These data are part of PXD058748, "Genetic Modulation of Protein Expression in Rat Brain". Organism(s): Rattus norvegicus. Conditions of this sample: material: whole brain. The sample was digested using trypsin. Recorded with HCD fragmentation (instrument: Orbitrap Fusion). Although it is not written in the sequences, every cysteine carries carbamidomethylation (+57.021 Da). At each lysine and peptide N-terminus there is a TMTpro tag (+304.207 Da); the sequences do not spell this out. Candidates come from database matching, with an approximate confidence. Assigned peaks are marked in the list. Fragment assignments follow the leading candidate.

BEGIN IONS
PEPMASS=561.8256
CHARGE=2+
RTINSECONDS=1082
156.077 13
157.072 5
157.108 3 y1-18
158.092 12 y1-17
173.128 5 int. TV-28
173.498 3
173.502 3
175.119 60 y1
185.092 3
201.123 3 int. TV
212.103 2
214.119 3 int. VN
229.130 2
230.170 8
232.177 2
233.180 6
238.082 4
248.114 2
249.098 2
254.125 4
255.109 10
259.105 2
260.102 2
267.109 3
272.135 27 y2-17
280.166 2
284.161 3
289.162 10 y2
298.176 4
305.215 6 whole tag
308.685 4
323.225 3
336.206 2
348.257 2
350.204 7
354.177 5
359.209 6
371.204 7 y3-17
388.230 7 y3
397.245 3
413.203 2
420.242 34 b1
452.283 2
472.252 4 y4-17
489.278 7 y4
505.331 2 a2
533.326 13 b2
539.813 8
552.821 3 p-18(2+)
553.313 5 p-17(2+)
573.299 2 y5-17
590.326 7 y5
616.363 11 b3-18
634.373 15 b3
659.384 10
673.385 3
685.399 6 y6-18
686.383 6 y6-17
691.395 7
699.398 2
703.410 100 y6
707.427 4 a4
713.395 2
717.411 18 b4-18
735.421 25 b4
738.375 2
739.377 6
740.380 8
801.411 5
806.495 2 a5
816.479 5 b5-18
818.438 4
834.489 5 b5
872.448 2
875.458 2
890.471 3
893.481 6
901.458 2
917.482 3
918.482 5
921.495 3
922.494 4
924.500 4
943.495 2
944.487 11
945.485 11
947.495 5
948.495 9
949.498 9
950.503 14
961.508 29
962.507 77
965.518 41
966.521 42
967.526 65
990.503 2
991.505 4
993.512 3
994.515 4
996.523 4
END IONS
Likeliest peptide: DLTTVNR
Certainty: 99%
Modified residues: only the fixed ones; Elemental formula: C41[13C]7H84N12[15N]2O16; Theoretical neutral mass: 1121.6365 Da; Precursor error: +0.1 ppm; Matched intensity: 44%; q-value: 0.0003; Precursor neutral mass: 1121.637 Da